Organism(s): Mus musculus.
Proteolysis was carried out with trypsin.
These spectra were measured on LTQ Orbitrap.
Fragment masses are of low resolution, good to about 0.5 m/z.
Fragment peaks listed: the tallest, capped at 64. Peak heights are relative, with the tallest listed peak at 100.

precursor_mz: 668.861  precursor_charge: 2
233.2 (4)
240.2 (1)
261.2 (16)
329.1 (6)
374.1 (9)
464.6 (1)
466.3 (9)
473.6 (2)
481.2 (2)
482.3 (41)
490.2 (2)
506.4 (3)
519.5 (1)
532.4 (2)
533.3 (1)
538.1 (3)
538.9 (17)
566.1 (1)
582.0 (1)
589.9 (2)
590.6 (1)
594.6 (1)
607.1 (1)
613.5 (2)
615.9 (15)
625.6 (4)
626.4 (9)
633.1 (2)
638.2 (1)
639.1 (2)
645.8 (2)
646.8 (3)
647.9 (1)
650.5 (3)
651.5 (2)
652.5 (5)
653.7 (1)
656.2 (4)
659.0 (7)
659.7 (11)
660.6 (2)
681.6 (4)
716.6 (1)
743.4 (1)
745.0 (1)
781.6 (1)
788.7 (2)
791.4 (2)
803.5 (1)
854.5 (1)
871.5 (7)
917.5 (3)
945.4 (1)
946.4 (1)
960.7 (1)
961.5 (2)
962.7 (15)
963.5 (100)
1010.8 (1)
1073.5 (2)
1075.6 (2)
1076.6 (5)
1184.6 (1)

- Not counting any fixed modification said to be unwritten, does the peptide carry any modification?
  Yes. On the peptide: a heavy SILAC label on K12.

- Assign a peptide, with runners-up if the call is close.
  FLIPNASQPESK[+6.0201]
Est. probability: 0.99

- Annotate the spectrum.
  a2 = 233.2, b2 = 261.2, b3 = 374.1, y4 = 466.3, y9++ = 482.3, y10++ = 538.9, b6 = 656.2, prec-H2O++ = 659.7, b8 = 871.5, y9 = 963.5, y10 = 1076.6

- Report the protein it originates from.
  14-3-3 protein zeta/delta (Ywhaz, P63101), residues 104 to 115.